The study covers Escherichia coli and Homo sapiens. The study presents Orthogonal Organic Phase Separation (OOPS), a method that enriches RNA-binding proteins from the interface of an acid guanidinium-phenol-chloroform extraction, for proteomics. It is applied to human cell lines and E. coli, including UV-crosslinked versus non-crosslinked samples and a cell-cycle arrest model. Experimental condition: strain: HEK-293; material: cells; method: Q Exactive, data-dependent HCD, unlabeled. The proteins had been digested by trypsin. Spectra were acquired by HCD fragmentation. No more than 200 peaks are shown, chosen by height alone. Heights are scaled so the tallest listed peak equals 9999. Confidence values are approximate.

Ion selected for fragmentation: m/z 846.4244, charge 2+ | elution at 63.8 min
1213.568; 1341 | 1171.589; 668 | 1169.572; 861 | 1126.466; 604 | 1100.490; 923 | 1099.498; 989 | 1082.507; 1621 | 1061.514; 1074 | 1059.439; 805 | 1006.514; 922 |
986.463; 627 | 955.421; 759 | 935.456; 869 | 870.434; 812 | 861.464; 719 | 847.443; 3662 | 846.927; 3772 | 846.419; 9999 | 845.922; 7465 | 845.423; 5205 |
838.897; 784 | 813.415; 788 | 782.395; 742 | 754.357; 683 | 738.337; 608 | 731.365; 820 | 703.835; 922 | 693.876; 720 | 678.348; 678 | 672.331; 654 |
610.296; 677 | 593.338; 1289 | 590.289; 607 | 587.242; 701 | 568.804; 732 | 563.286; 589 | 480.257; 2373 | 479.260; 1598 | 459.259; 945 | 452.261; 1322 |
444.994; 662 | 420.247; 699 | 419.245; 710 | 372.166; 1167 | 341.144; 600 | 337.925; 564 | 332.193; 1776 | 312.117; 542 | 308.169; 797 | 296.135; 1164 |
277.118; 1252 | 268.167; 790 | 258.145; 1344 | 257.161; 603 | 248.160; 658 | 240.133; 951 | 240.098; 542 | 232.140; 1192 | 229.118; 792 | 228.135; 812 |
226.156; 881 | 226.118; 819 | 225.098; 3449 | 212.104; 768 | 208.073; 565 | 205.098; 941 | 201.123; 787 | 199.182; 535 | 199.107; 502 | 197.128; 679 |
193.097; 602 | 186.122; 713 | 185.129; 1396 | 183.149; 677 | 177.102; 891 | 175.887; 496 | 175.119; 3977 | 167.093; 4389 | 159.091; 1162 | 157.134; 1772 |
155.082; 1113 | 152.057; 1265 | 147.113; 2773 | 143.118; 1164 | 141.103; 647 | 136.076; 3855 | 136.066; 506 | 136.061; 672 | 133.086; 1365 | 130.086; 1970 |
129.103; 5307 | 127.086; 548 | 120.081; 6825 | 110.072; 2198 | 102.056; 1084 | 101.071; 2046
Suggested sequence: AITH[Carbamidomethyl]LNNNFMFGQK (high)
Modifications: carbamidomethylation on H4
Chemical formula: C75H114N22O21S
Calculated mass: 1690.8250 Da
Bond coverage: 9 of 13
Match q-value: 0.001
Protein: Heterogeneous nuclear ribonucleoprotein L (HNRNPL, P14866)
Neutral mass: 1690.834 Da
What each peak is: {"101.071": "Q immonium", "110.072": "H immonium", "120.081": "F immonium", "129.103": "y(1)-18", "130.086": "y(1)-17", "147.113": "y(1)", "157.134": "a(2)", "185.129": "b(2)", "257.161": "y(2)-18", "258.145": "y(2)-17", "268.167": "b(3)-18", "332.193": "y(3)", "452.261": "a(4)", "479.260": "y(4)", "480.257": "b(4)", "593.338": "b(5)", "610.296": "y(5)", "703.835": "y(11)^2", "754.357": "y(12)^2", "846.419": "p^2", "846.927": "p^2 M+1", "935.456": "b(8)", "1099.498": "y(9)", "1213.568": "b(10)"}